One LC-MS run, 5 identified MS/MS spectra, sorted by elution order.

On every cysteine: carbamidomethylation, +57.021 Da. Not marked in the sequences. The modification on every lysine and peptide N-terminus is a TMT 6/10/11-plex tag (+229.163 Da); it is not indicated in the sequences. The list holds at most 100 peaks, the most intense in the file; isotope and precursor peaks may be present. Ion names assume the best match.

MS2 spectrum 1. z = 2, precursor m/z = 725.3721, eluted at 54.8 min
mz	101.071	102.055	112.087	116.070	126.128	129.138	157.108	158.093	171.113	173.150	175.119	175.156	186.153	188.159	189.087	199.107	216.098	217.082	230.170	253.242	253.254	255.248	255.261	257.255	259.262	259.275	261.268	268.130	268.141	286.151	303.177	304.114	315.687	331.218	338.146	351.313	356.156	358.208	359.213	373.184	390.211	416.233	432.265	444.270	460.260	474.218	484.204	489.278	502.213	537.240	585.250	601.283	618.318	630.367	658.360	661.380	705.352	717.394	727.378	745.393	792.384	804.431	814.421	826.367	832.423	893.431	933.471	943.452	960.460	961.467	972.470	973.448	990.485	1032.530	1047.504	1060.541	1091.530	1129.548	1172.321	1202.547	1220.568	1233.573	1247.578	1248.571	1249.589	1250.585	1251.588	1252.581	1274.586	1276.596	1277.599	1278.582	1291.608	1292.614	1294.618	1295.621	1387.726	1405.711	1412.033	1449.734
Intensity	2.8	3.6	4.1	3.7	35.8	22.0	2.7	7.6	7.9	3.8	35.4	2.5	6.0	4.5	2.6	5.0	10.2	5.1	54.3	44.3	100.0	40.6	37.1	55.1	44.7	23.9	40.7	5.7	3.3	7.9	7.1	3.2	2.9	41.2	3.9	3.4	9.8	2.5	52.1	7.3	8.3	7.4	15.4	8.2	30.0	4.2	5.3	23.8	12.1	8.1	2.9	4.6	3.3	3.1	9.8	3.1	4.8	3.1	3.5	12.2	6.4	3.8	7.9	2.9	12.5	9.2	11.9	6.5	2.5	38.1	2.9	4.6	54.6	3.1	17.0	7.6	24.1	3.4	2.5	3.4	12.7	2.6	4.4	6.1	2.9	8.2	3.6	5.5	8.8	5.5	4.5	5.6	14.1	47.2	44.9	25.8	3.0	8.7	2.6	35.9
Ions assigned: 175.12: y1; 303.18: y2; 390.21: y3; 489.28: y4; 618.32: y5; 705.35: y6; 792.38: y7; 893.43: y8; 990.49: y9; 1091.53: y10; 359.21: b1; 460.26: b2; 658.36: b4; 745.39: b5; 832.42: b6; 961.47: b7; 1060.54: b8; 157.11: y1-H2O; 158.09: y1-NH3; 286.15: y2-NH3; 373.18: y3-NH3; 972.47: y9-H2O; 727.38: b5-H2O; 814.42: b6-H2O; 943.45: b7-H2O; 1129.55: b9-H2O; 331.22: a1; 432.27: a2; 630.37: a4; 717.39: a5; 804.43: a6; 933.47: a7; 1449.73: precursor; 304.11: int. SSE; 502.21: int. PTSSE; 601.28: int. PTSSEV; 101.07: Q immonium; 102.06: E immonium; 112.09: R-NH3 immonium; 230.17: cleaved tag; 126.13: tag reporter; 129.14: tag reporter
Best candidate: ETPTSSEVSQR
Confidence: high, 99%

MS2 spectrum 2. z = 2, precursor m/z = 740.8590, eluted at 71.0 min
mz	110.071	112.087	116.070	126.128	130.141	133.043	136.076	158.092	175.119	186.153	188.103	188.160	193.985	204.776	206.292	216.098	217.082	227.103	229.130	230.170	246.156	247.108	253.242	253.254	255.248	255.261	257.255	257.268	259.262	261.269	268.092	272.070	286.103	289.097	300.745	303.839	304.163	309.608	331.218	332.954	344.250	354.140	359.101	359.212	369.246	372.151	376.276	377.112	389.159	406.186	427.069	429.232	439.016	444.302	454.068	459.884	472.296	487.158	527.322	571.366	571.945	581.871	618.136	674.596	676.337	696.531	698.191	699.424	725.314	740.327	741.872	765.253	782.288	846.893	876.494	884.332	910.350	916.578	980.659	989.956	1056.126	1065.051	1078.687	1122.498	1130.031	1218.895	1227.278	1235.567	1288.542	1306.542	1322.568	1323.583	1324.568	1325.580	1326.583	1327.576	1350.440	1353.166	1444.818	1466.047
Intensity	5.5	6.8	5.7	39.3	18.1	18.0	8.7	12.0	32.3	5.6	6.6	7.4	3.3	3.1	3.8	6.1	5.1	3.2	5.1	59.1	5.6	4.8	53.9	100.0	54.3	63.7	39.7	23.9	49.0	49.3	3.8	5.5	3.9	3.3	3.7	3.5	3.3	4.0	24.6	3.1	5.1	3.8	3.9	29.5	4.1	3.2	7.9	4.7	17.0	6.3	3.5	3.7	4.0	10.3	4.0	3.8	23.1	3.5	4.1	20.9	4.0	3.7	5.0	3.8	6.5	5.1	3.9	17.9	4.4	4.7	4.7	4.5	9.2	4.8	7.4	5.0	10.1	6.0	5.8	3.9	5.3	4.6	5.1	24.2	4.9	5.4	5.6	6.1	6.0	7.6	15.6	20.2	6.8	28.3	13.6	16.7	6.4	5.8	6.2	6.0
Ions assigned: 175.12: y1; 246.16: y2; 406.19: y3; 782.29: y6; 910.35: y7; 1122.50: y9; 359.21: b1; 472.30: b2; 571.37: b3; 699.42: b4; 1235.57: b8; 158.09: y1-NH3; 229.13: y2-NH3; 389.16: y3-NH3; 331.22: a1; 444.30: a2; 359.10: int. CSE-H2O; 377.11: int. CSE; 112.09: R-NH3 immonium; 133.04: C(cam) immonium; 230.17: cleaved tag; 126.13: tag reporter; 130.14: tag reporter
Best candidate: ELVQCSECAR
Confidence: high, 99%

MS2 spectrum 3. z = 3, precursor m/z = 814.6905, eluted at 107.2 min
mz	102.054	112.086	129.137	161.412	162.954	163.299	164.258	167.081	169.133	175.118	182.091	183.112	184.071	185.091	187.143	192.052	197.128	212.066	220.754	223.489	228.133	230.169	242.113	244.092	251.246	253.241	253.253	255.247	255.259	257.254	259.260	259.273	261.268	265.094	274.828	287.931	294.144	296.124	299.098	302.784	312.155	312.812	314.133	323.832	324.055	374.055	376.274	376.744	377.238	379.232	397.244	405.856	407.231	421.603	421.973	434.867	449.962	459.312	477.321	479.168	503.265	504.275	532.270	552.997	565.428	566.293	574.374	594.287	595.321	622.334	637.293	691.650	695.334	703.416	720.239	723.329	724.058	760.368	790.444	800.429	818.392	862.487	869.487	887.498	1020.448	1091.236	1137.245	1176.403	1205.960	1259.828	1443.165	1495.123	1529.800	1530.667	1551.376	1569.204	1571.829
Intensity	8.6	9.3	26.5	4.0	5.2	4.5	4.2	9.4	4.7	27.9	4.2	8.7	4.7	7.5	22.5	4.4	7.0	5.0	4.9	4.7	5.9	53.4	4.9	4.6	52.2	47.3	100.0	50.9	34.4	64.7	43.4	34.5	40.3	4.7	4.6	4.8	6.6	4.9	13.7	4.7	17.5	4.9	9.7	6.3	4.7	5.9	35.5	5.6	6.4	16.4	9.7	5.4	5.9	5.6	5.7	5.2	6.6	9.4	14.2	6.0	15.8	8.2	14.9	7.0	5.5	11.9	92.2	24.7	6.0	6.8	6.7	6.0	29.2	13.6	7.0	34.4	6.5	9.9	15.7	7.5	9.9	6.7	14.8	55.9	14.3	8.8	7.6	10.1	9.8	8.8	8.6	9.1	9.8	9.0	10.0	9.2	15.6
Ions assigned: 175.12: y1; 504.28: y4; 818.39: y7; 1020.45: y9; 377.24: b1; 594.29: b3; 723.33: b4; 566.29: a3; 695.33: a4; 102.05: E immonium; 112.09: R-NH3 immonium; 230.17: cleaved tag; 129.14: tag reporter
Best candidate: FGCEINNNDESDAQDITDR
Confidence: fairly high, 90%

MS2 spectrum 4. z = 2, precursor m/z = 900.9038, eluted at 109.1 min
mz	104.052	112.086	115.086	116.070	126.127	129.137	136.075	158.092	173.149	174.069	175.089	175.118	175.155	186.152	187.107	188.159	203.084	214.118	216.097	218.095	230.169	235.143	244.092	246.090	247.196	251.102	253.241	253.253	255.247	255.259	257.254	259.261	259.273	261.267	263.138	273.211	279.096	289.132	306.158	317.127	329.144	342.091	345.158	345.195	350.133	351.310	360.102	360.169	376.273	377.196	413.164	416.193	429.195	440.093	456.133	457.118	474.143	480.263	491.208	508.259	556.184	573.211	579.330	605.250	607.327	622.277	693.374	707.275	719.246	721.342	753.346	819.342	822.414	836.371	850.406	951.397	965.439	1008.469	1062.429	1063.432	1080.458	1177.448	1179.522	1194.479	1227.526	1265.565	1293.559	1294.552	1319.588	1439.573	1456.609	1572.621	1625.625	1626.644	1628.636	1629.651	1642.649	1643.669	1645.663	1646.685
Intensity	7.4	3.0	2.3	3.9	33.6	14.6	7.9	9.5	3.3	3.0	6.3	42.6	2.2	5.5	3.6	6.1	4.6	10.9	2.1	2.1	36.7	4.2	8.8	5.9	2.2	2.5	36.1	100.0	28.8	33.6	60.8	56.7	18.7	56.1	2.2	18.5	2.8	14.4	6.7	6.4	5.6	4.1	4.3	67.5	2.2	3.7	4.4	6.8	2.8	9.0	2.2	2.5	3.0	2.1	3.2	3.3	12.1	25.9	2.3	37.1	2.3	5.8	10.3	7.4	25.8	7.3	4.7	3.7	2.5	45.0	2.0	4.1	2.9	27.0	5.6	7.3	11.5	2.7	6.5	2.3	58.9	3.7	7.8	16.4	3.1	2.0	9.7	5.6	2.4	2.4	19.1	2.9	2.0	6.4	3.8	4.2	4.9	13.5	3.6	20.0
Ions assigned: 175.12: y1; 306.16: y2; 377.20: y3; 622.28: y5; 721.34: y6; 836.37: y7; 951.40: y8; 1194.48: y10; 1456.61: y12; 345.20: b1; 508.26: b2; 607.33: b3; 850.41: b5; 965.44: b6; 1080.46: b7; 1179.52: b8; 1293.56: b9; 158.09: y1-NH3; 289.13: y2-NH3; 360.17: y3-NH3; 491.21: y4-NH3; 605.25: y5-NH3; 819.34: y7-NH3; 1062.43: y9-H2O; 1177.45: y10-NH3; 1439.57: y12-NH3; 480.26: a2; 579.33: a3; 822.41: a5; 175.09: int. MA-CO; 203.08: int. MA; 214.12: int. VN; 216.10: int. NE-CO; 218.10: int. NM-CO; 235.14: int. YV-CO; 244.09: int. NE; 246.09: int. NM; 263.14: int. YV; 317.13: int. NMA; 329.14: int. DVN; 342.09: int. EDD-H2O; 345.16: int. VNM; 360.10: int. EDD; 416.19: int. VNMA; 474.14: int. NEDD; 104.05: M immonium; 112.09: R-NH3 immonium; 136.08: Y immonium; 230.17: cleaved tag; 126.13: tag reporter; 129.14: tag reporter; 1063.43: y9-H2O iso1; 1294.55: b9 iso1
Best candidate: DYVNEDDVNMAMR
Confidence: high, 99%

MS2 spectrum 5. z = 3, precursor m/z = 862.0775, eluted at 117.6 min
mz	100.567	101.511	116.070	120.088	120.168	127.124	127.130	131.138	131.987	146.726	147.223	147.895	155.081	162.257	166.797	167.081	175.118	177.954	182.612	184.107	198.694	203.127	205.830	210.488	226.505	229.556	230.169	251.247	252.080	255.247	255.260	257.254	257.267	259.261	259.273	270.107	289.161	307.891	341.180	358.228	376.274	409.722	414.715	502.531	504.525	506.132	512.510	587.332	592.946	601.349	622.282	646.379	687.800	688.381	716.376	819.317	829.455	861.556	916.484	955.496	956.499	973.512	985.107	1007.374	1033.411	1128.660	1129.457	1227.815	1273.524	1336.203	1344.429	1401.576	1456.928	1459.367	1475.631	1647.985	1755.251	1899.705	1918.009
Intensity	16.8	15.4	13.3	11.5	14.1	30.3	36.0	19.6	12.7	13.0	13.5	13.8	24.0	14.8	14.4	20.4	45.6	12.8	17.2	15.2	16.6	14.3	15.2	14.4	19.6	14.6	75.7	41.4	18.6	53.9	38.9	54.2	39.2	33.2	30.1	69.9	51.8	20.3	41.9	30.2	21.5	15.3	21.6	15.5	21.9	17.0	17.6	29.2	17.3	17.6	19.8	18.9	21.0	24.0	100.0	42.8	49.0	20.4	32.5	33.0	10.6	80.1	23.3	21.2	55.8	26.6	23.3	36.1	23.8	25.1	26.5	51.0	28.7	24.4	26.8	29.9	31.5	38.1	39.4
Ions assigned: 175.12: y1; 289.16: y2; 819.32: y7; 1033.41: y9; 1401.58: y13; 358.23: b1; 587.33: b3; 716.38: b4; 829.46: b5; 916.48: b6; 973.51: b7; 955.50: b7-H2O; 688.38: a4; 270.11: int. PGD; 230.17: cleaved tag; 127.12: tag reporter; 127.13: tag reporter; 131.14: tag reporter; 956.50: b7-H2O iso1
Best candidate: QQTELSGPLPGDVVDGDDQDNR
Confidence: high, 99%

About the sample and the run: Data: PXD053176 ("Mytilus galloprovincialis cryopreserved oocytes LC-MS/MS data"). The sample was obtained from Mytilus galloprovincialis. Experimental condition: material: oocytes; multiplexed conditions: seawater control, DMSO 1.5 M, ethylene glycol 1.5 M, each cryoprotectant with flash freezing or monitored slow freezing; fraction: 1. Enzyme used for proteolysis: trypsin. The spectra were recorded on LTQ Orbitrap Elite.